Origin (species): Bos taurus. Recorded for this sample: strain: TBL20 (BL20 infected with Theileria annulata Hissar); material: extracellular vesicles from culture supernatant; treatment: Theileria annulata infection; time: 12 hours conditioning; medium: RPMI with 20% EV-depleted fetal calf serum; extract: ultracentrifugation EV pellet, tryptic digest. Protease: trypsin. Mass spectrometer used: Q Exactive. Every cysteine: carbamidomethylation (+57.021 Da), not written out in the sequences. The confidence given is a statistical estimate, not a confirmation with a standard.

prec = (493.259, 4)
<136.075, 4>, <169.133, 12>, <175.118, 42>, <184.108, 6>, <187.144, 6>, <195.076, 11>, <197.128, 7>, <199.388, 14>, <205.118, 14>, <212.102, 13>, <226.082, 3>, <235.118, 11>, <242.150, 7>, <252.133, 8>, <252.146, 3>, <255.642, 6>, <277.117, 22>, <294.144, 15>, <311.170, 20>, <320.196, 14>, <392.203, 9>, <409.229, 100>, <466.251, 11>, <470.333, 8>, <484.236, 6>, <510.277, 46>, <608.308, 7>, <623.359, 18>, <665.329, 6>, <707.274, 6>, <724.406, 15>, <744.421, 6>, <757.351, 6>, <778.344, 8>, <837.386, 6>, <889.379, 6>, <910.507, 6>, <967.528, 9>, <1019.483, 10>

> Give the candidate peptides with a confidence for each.
NPVLQQDAHGSVTITPHR
ID confidence: near certain

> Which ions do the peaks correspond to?
internal PV-CO: 169.133
y(1): 175.118
a(2): 184.108
b(2)-NH3: 195.076
internal PV: 197.128
y(3)²⁺: 205.118
b(2): 212.102
internal PH: 235.118
internal LQ: 242.150
y(4)²⁺: 255.642
b(3)-NH3: 294.144
b(3): 311.170
y(3)-NH3: 392.203
y(3): 409.229
y(4): 510.277
y(5): 623.359
b(13)-H2O²⁺: 665.329
y(6): 724.406
y(8): 910.507
y(9): 967.528

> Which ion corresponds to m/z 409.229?
At m/z 409.229 the ion is y(3), which denotes the last 3 residues (PHR), charge 1+.

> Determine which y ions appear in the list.
y1, y3, y4, y5, y6, y8 and y9.

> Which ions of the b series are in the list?
b2 and b3.

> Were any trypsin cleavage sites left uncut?
No missed cleavages.